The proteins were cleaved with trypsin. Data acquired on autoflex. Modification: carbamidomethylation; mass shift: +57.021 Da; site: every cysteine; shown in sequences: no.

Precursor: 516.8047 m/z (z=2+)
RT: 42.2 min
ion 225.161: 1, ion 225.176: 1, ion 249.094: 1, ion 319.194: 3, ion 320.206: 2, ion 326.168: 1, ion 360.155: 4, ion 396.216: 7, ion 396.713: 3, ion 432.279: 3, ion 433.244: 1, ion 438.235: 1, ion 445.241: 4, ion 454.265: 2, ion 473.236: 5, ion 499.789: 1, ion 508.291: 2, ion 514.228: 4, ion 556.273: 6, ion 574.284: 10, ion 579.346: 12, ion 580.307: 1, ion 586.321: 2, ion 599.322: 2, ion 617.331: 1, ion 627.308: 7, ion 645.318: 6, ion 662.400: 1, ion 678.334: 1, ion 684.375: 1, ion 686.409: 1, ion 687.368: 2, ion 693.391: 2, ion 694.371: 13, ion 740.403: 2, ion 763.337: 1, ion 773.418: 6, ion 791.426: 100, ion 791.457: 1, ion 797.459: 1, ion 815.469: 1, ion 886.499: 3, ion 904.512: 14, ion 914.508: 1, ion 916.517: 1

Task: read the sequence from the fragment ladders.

The neutral mass calculated from the precursor m/z 516.8047 and charge 2+ is 1031.595 Da.

The y ladder begins at 19.018 (water plus a proton) and is read from the C-terminus:
y? 319.194: +300.176 = an open gap
y? 432.279: +113.085 = L/I
y? 579.346: +147.067 = F
y? 694.371: +115.025 = D
y? 791.426: +97.055 = P
y? 904.512: +113.086 = L/I
Step from the final y ion to the whole peptide (MH+): 128.09 = K

b series, read from the N-terminus, beginning at a proton (1.007):
b? 454.265: +453.258 = an open gap
b? 815.469: +361.204 = an open gap
b? 886.499: +71.030 = A
Interval from the last b ion to the full peptide (MH+ less H2O): 128.09 = K

Given the precursor mass, the b ion at 815.469 and the y ion at 319.194 break bonds that are 101.05 apart: T

The peptide comes out as KLPDFLTAK, calculated mass 1031.602 Da. These steps cannot tell L from I.

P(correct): 0.99
Peak identities: 791.426 y7 | 904.512 y8 | 694.371 y6 | 579.346 y5 | 574.284 internal-PDFLT | 396.216 y7^2 | 645.318 internal-PDFLTA | 773.418 y7-H2O | 473.236 internal-LPDF | 360.155 internal-PDF | 886.499 b8 | 432.279 y4 | 319.194 y3 | 508.291 p-NH3^2 | 454.265 b4 | 433.244 internal-FLTA | 797.459 b7-H2O | 815.469 b7 | 225.161 b2-NH3 | 326.168 internal-LPD